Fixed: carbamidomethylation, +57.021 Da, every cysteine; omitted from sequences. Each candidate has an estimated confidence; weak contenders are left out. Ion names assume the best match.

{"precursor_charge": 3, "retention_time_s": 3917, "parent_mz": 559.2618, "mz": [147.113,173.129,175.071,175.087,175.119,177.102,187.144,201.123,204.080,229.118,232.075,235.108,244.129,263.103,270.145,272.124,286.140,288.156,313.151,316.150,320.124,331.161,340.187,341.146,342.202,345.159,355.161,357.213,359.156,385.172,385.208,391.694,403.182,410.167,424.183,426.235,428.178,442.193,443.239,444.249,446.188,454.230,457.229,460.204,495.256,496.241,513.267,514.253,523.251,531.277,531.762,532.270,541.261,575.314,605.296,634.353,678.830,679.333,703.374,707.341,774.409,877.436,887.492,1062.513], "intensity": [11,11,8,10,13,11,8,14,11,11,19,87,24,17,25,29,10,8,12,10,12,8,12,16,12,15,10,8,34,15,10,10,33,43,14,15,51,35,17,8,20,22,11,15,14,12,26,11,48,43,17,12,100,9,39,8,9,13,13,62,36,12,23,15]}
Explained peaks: {"y1": 147.113, "a2": 235.108, "b2": 263.103, "b3": 320.124, "y10-NH3²⁺": 523.251, "y10²⁺": 531.762, "y11²⁺": 605.296, "y6": 634.353, "y12²⁺": 678.830, "y12²⁺ iso1": 679.333, "y13²⁺": 707.341, "y8": 877.436, "y10": 1062.513}
Match: DFGFFGQN[Deamidated]QNTGSKK (confidence 55%); else DFGFFGQNQ[Deamidated]NTGSKK (confidence 40%)
Measured neutral mass: 1674.764 Da

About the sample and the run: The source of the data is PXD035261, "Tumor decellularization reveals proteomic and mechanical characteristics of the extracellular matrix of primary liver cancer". Organism of origin: Homo sapiens. The digest was prepared with trypsin. Fragmentation: HCD; instrument: Orbitrap Fusion Lumos.